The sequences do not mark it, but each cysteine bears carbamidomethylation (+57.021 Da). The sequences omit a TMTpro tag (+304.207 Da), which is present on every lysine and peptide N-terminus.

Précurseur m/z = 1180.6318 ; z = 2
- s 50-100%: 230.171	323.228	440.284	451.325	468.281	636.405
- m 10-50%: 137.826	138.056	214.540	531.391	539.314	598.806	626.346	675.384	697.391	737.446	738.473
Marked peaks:
y1 +K 451.325
y3 +GQ 636.405
y4 +T 737.446
b1 +Y 468.281
b2 +A 539.314
b3 +S 626.346
b4 +A 697.391
a1 440.284
Likeliest peptide: YASATSGFGTNYVTGQK [probable, 90%]
Modified residues: only the fixed ones; Molecular formula: C93[13C]14H164N22[15N]4O33; Bonds covered: 7 of 16; Protein: 3-keto-steroid reductase/17-beta-hydroxysteroid dehydrogenase 7 (Hsd17b7, O88736); Protein positions: 285-301

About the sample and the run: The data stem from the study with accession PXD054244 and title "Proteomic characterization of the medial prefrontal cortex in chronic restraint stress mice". The sample analysed here came from Mus musculus. The sample: material: medial prefrontal cortex. Protein digestion was performed with trypsin. Spectrometer: Orbitrap Fusion Lumos.